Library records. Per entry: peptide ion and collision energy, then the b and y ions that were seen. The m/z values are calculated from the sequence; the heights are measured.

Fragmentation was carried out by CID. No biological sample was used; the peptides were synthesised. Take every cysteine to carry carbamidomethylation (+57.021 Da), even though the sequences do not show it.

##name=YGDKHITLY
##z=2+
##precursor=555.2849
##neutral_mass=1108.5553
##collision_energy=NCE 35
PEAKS
[182.081]=70 <y1>;
[221.092]=20 <b2>;
[295.165]=200 <y2>;
[336.119]=40 <b3>;
[357.682]=30 <b6++>;
[387.729]=20 <y6++>;
[396.213]=40 <y3>;
[408.206]=210 <b7++>;
[445.243]=40 <y7++>;
[464.748]=999 <b8++>;
[473.753]=140 <y8++>;
[509.297]=30 <y4>;
[601.273]=20 <b5>;
[646.356]=40 <y5>;
[714.357]=270 <b6>;
[774.451]=50 <y6>;
[815.405]=350 <b7>;
[889.478]=20 <y7>;
[928.489]=90 <b8>;
[946.499]=30 <y8>
END

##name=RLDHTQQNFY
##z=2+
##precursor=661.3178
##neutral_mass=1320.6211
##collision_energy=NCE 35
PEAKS
[329.150]=30 <y2>;
[385.219]=70 <b3>;
[440.225]=60 <b7++>;
[443.193]=10 <y3>;
[497.247]=490 <b8++>;
[522.278]=80 <b4>;
[571.251]=999 <y4>;
[623.326]=50 <b5>;
[699.310]=10 <y5>;
[751.385]=140 <b6>;
[800.357]=20 <y6>;
[879.443]=100 <b7>;
[937.416]=30 <y7>;
[993.486]=60 <b8>
END

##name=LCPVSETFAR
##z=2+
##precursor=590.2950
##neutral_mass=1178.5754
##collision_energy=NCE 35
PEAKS
[246.156]=30 <y2>;
[274.122]=270 <b2>;
[453.738]=220 <y8++>;
[470.243]=20 <b4>;
[494.272]=10 <y4>;
[533.753]=40 <y9++>;
[623.315]=10 <y5>;
[710.347]=60 <y6>;
[906.468]=999 <y8>
END

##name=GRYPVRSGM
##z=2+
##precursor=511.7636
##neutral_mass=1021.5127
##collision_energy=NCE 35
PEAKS
[150.058]=55 <y1>;
[207.080]=74 <y2>;
[214.130]=278 <b2>;
[294.112]=92 <y3>;
[323.671]=130 <y6++>;
[365.211]=389 <b6++>;
[377.193]=166 <b3>;
[405.202]=166 <y7++>;
[408.727]=111 <b7++>;
[437.238]=204 <b8++>;
[450.213]=130 <y4>;
[474.246]=74 <b4>;
[483.253]=185 <y8++>;
[549.281]=74 <y5>;
[573.314]=259 <b5>;
[646.334]=999 <y6>;
[809.397]=759 <y7>
END

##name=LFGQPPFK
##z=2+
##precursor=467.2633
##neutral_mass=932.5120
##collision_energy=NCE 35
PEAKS
[261.160]=300 <b2>;
[318.181]=30 <b3>;
[410.721]=60 <y7++>;
[446.240]=130 <b4>;
[488.287]=220 <y4>;
[616.345]=20 <y5>;
[673.367]=999 <y6>;
[787.414]=20 <b7>;
[820.435]=90 <y7>
END

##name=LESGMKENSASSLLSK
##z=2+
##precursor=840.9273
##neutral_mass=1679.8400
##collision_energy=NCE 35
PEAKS
[243.134]=10 <b2>;
[330.166]=20 <b3>;
[347.229]=110 <y3>;
[387.187]=30 <b4>;
[445.208]=20 <b8++>;
[460.313]=60 <y4>;
[488.724]=10 <b9++>;
[518.228]=80 <b5>;
[524.242]=20 <b10++>;
[547.345]=110 <y5>;
[567.758]=20 <b11++>;
[582.317]=130 <y11++>;
[611.274]=30 <b12++>;
[634.377]=140 <y6>;
[646.323]=70 <b6>;
[647.837]=70 <y12++>;
[667.816]=70 <b13++>;
[676.348]=140 <y13++>;
[705.414]=120 <y7>;
[719.864]=999 <y14++>;
[724.359]=20 <b14++>;
[767.875]=60 <b15++>;
[775.365]=220 <b7>;
[784.385]=699 <y15++>;
[792.446]=180 <y8>;
[889.408]=110 <b8>;
[906.489]=280 <y9>;
[976.440]=40 <b9>;
[1035.532]=490 <y10>;
[1047.478]=80 <b10>;
[1134.510]=70 <b11>;
[1163.627]=290 <y11>;
[1221.542]=80 <b12>;
[1294.667]=40 <y12>;
[1334.626]=140 <b13>;
[1351.689]=40 <y13>;
[1438.721]=70 <y14>;
[1447.710]=200 <b14>;
[1534.742]=60 <b15>
END

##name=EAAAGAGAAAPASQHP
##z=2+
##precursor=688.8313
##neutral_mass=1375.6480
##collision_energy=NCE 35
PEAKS
[343.161]=20 <b4>;
[400.183]=20 <b5>;
[453.725]=50 <y10++>;
[471.220]=70 <b6>;
[517.754]=20 <y12++>;
[528.241]=40 <b7>;
[539.257]=30 <y5>;
[553.273]=60 <y13++>;
[588.791]=60 <y14++>;
[599.278]=160 <b8>;
[636.310]=999 <y6>;
[670.315]=250 <b9>;
[707.347]=430 <y7>;
[741.353]=480 <b10>;
[778.384]=330 <y8>;
[838.405]=10 <b11>;
[849.421]=80 <y9>;
[906.443]=300 <y10>;
[977.480]=50 <y11>;
[1034.501]=110 <y12>;
[1105.538]=20 <y13>
END

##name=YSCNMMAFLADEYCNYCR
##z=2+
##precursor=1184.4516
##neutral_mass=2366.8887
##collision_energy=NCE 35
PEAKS
[411.133]=20 <b3>;
[498.213]=50 <y3>;
[525.176]=20 <b4>;
[612.256]=130 <y4>;
[656.217]=70 <b5>;
[682.274]=20 <y10++>;
[772.286]=340 <y5>;
[787.257]=50 <b6>;
[856.847]=20 <y13++>;
[858.294]=90 <b7>;
[922.367]=40 <y14++>;
[935.350]=460 <y6>;
[979.389]=20 <y15++>;
[1005.363]=160 <b8>;
[1059.404]=80 <y16++>;
[1064.392]=509 <y7>;
[1102.920]=70 <y17++>;
[1118.447]=190 <b9>;
[1179.419]=30 <y8>;
[1189.484]=10 <b10>;
[1250.457]=999 <y9>;
[1304.511]=110 <b11>;
[1363.541]=649 <y10>;
[1433.553]=80 <b12>;
[1510.609]=569 <y11>;
[1581.646]=400 <y12>;
[1596.617]=70 <b13>;
[1712.687]=170 <y13>;
[1756.647]=40 <b14>;
[1843.727]=40 <y14>;
[1870.690]=30 <b15>;
[1957.770]=30 <y15>
END

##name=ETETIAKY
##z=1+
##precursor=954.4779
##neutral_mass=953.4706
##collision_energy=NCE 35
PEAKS
[310.176]=428 <y2>;
[360.140]=257 <b3>;
[381.213]=828 <y3>;
[461.188]=400 <b4>;
[494.297]=257 <y4>;
[574.272]=628 <b5>;
[595.345]=657 <y5>;
[645.309]=999 <b6>;
[724.388]=457 <y6>;
[773.404]=514 <b7>;
[825.435]=342 <y7>
END

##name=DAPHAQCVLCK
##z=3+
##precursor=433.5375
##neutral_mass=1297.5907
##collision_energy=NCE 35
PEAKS
[187.071]=120 <b2>;
[211.095]=10 <b4++>;
[307.143]=10 <y2>;
[310.643]=20 <b6++>;
[340.167]=30 <y5++>;
[390.658]=90 <b7++>;
[420.228]=200 <y3>;
[421.183]=50 <b4>;
[508.244]=20 <y8++>;
[519.296]=70 <y4>;
[556.771]=999 <y9++>;
[576.750]=60 <b10++>;
[620.279]=20 <b6>;
[679.327]=40 <y5>;
[780.309]=20 <b7>
END

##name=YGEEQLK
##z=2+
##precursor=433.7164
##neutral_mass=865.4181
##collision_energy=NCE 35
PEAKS
[147.113]=120 <y1>;
[221.092]=360 <b2>;
[259.153]=10 <y4++>;
[260.197]=110 <y2>;
[350.135]=130 <b3>;
[388.255]=110 <y3>;
[479.177]=70 <b4>;
[517.298]=350 <y4>;
[607.236]=30 <b5>;
[646.341]=689 <y5>;
[703.362]=999 <y6>;
[720.320]=90 <b6>
END

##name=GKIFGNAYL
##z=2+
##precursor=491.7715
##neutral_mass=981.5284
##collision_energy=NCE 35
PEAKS
[186.124]=120 <b2>;
[295.165]=290 <y2>;
[299.208]=120 <b3>;
[344.692]=20 <b7++>;
[366.202]=130 <y3>;
[426.224]=340 <b8++>;
[446.276]=420 <b4>;
[463.261]=20 <y8++>;
[480.245]=50 <y4>;
[503.298]=70 <b5>;
[537.267]=310 <y5>;
[617.341]=120 <b6>;
[684.335]=200 <y6>;
[688.378]=310 <b7>;
[797.419]=110 <y7>;
[851.441]=999 <b8>
END

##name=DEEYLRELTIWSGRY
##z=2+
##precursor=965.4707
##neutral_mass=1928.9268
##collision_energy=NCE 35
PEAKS
[374.119]=20 <b3>;
[482.236]=20 <y4>;
[668.315]=70 <y5>;
[697.383]=30 <y11++>;
[778.915]=250 <y12++>;
[781.399]=40 <y6>;
[806.368]=30 <b6>;
[843.436]=320 <y13++>;
[874.934]=150 <b14++>;
[882.447]=60 <y7>;
[907.957]=999 <y14++>;
[935.411]=50 <b7>;
[995.531]=60 <y8>;
[1048.495]=30 <b8>;
[1124.573]=80 <y9>;
[1149.542]=30 <b9>;
[1262.626]=70 <b10>;
[1448.706]=30 <b11>
END